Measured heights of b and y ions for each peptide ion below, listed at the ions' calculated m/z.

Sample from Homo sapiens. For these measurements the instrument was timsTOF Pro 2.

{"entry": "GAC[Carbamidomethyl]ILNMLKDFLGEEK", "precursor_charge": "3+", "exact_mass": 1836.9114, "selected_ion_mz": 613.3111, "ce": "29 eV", "peak_list": [[289.096,0.640,"b3"],[402.181,0.176,"b4"],[462.219,0.600,"y4"],[575.304,0.392,"y5"],[662.334,0.832,"y11^2+"],[718.876,0.736,"y12^2+"],[722.372,0.360,"y6"],[760.348,0.384,"b7"],[775.418,1.000,"y13^2+"],[837.399,0.664,"y7"],[846.410,0.504,"b15^2+"],[855.434,0.688,"y14^2+"],[965.494,0.584,"y8"],[1209.618,0.432,"y10"]]}

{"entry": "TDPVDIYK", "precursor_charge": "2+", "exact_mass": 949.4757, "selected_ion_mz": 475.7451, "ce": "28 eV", "peak_list": [[217.082,0.521,"b2"],[310.176,0.342,"y2"],[423.260,0.415,"y3"],[538.287,0.435,"y4"],[637.356,0.398,"y5"],[641.314,0.354,"b6"],[734.408,1.000,"y6"],[849.435,0.427,"y7"]]}

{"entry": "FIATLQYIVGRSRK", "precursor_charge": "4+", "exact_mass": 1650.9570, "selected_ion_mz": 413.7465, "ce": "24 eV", "peak_list": [[261.160,0.619,"b2"],[273.677,1.000,"y4^2+"],[303.214,0.538,"y2"],[351.722,0.965,"y6^2+"],[408.264,0.670,"y7^2+"],[433.245,0.653,"b4"],[489.796,0.959,"y8^2+"],[546.347,0.451,"y4"],[553.825,0.699,"y9^2+"],[603.369,0.347,"y5"],[610.367,0.613,"y10^2+"],[660.891,0.595,"y11^2+"],[696.410,0.168,"y12^2+"],[702.437,0.503,"y6"]]}

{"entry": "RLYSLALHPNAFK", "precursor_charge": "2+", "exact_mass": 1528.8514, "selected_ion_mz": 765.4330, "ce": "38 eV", "peak_list": [[576.314,0.868,"y5"],[713.373,0.964,"y6"],[817.493,1.000,"b7"],[897.494,0.542,"y8"],[954.552,0.639,"b8"]]}

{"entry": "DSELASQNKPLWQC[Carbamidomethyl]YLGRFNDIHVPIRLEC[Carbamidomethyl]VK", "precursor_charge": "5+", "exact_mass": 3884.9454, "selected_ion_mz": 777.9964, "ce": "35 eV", "peak_list": [[203.066,0.533,"b2"],[246.181,0.509,"y2"],[332.109,0.964,"b3"],[445.193,0.698,"b4"],[487.233,0.544,"b9^2+"],[507.792,0.846,"y8^2+"],[516.230,0.734,"b5"],[535.759,0.550,"b10^2+"],[557.326,0.142,"y9^2+"],[603.262,0.059,"b6"],[625.856,0.609,"y10^2+"],[682.398,1.000,"y11^2+"],[685.341,0.373,"b12^2+"],[731.321,0.266,"b7"],[749.370,0.674,"b13^2+"],[804.440,0.320,"y6"],[845.364,0.231,"b8"],[973.458,0.391,"b9"],[1014.576,0.562,"y8"],[1113.645,0.408,"y9"],[1183.595,0.284,"b11"],[1262.090,0.379,"b21^2+"]]}

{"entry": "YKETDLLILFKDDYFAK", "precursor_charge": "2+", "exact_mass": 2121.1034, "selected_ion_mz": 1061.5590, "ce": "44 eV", "peak_list": [[421.208,0.877,"b3"],[522.256,0.585,"b4"],[528.282,1.000,"y4"],[637.283,0.717,"b5"],[758.336,0.679,"y6"],[863.451,0.292,"b7"],[976.535,0.915,"b8"],[1033.499,0.425,"y8"],[1146.583,0.613,"y9"],[1259.667,0.415,"y10"],[1372.751,0.576,"y11"],[1479.809,0.557,"b12"],[1485.835,0.519,"y12"]]}

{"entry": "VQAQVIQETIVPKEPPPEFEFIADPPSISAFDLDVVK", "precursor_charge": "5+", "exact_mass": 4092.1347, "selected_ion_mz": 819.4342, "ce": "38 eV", "peak_list": [[246.181,0.248,"y2"],[299.171,0.417,"b3"],[345.250,0.426,"y3"],[427.230,0.522,"b4"],[497.266,0.530,"y9^2+"],[526.298,0.422,"b5"],[573.361,0.283,"y5"],[645.851,0.465,"y12^2+"],[688.388,0.296,"y6"],[694.377,1.000,"y13^2+"],[767.441,0.348,"b7"],[787.409,0.439,"y15^2+"],[830.967,0.304,"b15^2+"],[835.456,0.687,"y7"],[843.951,0.722,"y16^2+"],[896.484,0.391,"b8"],[906.493,0.691,"y8"],[928.020,0.383,"b17^2+"],[992.541,0.526,"b18^2+"],[993.525,0.448,"y9"],[997.531,0.409,"b9"],[1106.609,0.239,"y10"],[1110.615,0.335,"b10"],[1130.597,0.400,"b20^2+"],[1193.641,0.204,"y11"],[1204.131,0.261,"b21^2+"],[1209.684,0.252,"b11"],[1290.694,0.322,"y12"],[1353.705,0.204,"b24^2+"],[1387.747,0.204,"y13"],[1563.874,0.261,"b14"],[1573.811,0.061,"y15"]]}

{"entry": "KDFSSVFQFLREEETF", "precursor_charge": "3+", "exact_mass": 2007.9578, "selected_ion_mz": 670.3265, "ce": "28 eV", "peak_list": [[267.134,0.542,"y2"],[396.177,0.347,"y3"],[470.232,0.508,"b8^2+"],[478.230,0.463,"b4"],[565.262,0.211,"b5"],[654.262,0.269,"y5"],[664.330,0.715,"b6"],[673.325,0.579,"y10^2+"],[678.359,0.306,"b11^2+"],[742.880,0.376,"b12^2+"],[807.402,0.401,"b13^2+"],[810.363,0.252,"y6"],[811.398,0.496,"b7"],[871.923,0.492,"b14^2+"],[922.447,0.896,"b15^2+"],[923.447,1.000,"y7"],[939.457,0.318,"b8"],[1070.515,0.351,"y8"],[1086.526,0.632,"b9"],[1199.609,0.343,"b10"]]}

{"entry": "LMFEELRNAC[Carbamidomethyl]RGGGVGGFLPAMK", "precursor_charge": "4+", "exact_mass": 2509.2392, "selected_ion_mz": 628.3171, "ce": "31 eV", "peak_list": [[245.132,0.568,"b2"],[349.190,0.432,"y3"],[446.243,1.000,"y4"],[559.327,0.496,"y5"],[706.396,0.669,"y6"],[739.374,0.770,"y15^2+"],[763.417,0.338,"y7"],[796.377,0.453,"b14^2+"],[796.395,0.950,"y16^2+"],[820.439,0.957,"y8"],[845.911,0.166,"b15^2+"],[874.422,0.568,"b16^2+"],[902.933,0.942,"b17^2+"],[976.467,0.561,"b18^2+"],[995.509,0.547,"y19^2+"],[1033.514,0.511,"b8"],[1033.550,0.130,"y11"],[1060.030,0.611,"y20^2+"]]}

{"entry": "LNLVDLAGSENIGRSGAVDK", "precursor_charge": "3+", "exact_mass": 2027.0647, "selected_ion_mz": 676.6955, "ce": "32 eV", "peak_list": [[228.134,0.332,"b2"],[262.140,0.137,"y2"],[341.218,0.344,"b3"],[361.208,0.177,"y3"],[432.245,0.241,"y4"],[440.287,0.207,"b4"],[508.778,0.354,"y10^2+"],[555.314,0.287,"b5"],[573.299,0.384,"y11^2+"],[576.299,0.189,"y6"],[645.326,0.872,"y13^2+"],[668.398,0.369,"b6"],[680.844,0.591,"y14^2+"],[732.400,0.027,"y7"],[737.386,0.966,"y15^2+"],[739.435,0.299,"b7"],[789.421,0.247,"y8"],[794.900,0.887,"y16^2+"],[796.456,0.198,"b8"],[834.439,0.378,"b17^2+"],[844.434,0.747,"y17^2+"],[900.976,1.000,"y18^2+"],[941.487,0.268,"b19^2+"],[957.998,0.378,"y19^2+"],[1016.548,0.302,"y10"],[1126.574,0.079,"b11"],[1145.591,0.229,"y11"],[1289.644,0.180,"y13"],[1360.682,0.131,"y14"]]}

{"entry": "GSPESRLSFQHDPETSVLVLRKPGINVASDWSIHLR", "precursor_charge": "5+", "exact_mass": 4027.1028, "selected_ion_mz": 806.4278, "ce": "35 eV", "peak_list": [[538.346,0.572,"y4"],[625.378,0.317,"y5"],[671.313,0.750,"b12^2+"],[727.373,1.000,"b7"],[784.360,0.978,"b14^2+"],[878.400,0.233,"b16^2+"],[926.484,0.783,"y7"],[984.477,0.478,"b18^2+"],[1013.516,0.217,"y8"],[1084.553,0.511,"y9"],[1089.532,0.217,"b10"],[1168.603,0.294,"b21^2+"]]}

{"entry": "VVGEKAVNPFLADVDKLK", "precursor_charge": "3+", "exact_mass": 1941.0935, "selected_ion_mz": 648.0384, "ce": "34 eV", "peak_list": [[199.144,0.318,"b2"],[260.197,0.207,"y2"],[388.292,0.026,"y3"],[399.229,1.000,"b8^2+"],[447.756,0.289,"b9^2+"],[451.271,0.275,"y8^2+"],[503.319,0.160,"y4"],[513.303,0.125,"b5"],[521.290,0.111,"b10^2+"],[524.805,0.306,"y9^2+"],[573.332,0.329,"y10^2+"],[584.340,0.202,"b6"],[602.387,0.181,"y5"],[613.351,0.193,"b12^2+"],[630.353,0.303,"y11^2+"],[679.888,0.278,"y12^2+"],[683.409,0.296,"b7"],[715.406,0.263,"y13^2+"],[717.414,0.186,"y6"],[779.454,0.289,"y14^2+"],[788.451,0.445,"y7"],[797.452,0.369,"b8"],[872.486,0.263,"y16^2+"],[901.535,0.216,"y8"],[922.020,0.191,"y17^2+"],[1041.573,0.064,"b10"],[1048.604,0.136,"y9"],[1145.656,0.087,"y10"],[1154.657,0.104,"b11"],[1259.699,0.136,"y11"]]}

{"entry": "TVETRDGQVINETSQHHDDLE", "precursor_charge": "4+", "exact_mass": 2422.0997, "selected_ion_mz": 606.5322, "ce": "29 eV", "peak_list": [[330.166,0.291,"b3"],[383.162,1.000,"y6^2+"],[444.215,0.102,"b8^2+"],[491.198,0.357,"y4"],[493.749,0.582,"b9^2+"],[550.291,0.271,"b10^2+"],[605.752,0.388,"y10^2+"],[607.312,0.918,"b11^2+"],[628.257,0.357,"y5"],[662.774,0.408,"y11^2+"],[719.316,0.541,"y12^2+"],[765.316,0.286,"y6"],[887.422,0.326,"b8"],[893.375,0.275,"y7"],[918.903,0.556,"y16^2+"],[980.407,0.240,"y8"],[1081.454,0.377,"y9"],[1099.574,0.153,"b10"],[1210.497,0.316,"y10"],[1324.540,0.286,"y11"]]}